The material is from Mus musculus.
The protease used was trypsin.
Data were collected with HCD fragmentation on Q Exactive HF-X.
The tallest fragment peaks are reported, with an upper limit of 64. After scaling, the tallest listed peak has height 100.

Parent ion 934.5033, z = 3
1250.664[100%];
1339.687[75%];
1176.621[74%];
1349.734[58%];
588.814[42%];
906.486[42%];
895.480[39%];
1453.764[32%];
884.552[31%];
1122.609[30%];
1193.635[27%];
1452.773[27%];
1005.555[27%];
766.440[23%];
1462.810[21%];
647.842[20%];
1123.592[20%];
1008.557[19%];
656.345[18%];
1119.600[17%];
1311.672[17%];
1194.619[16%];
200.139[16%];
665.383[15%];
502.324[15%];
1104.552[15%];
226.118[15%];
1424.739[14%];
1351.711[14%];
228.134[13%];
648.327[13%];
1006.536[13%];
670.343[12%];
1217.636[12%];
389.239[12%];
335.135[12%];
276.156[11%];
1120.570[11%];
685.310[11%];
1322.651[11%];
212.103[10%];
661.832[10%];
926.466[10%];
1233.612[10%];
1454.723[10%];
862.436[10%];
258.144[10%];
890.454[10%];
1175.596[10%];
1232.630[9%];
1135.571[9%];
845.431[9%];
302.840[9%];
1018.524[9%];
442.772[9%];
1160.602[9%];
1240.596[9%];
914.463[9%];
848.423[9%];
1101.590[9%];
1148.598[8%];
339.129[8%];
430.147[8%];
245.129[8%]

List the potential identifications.
FIRINFDVNGYIVGANIETYLLEK
How sure: almost certain
Next best: none close

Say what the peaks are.
200.139 (IN-CO internal); 228.134 (IN internal); 258.144 (y2-H2O); 276.156 (y2); 335.135 (NGY internal); 389.239 (y3); 502.324 (y4); 588.814 (b10++); 661.832 (b11-NH3++); 665.383 (y5); 670.343 (b11++); 766.440 (y6); 890.454 (y16-NH3++); 895.480 (y7); 906.486 (b7); 1005.555 (b8); 1008.557 (y8); 1018.524 (b18++); 1101.590 (b9-H2O); 1119.600 (b9); 1122.609 (y9); 1176.621 (b10); 1193.635 (y10); 1250.664 (y11); 1322.651 (b11-NH3); 1339.687 (b11); 1349.734 (y12); 1452.773 (b12); 1453.764 (b12 isotope); 1462.810 (y13)

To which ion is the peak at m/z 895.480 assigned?
The m/z 895.480 peak is y7, meaning the last 7 residues (ETYLLEK), charge 1+.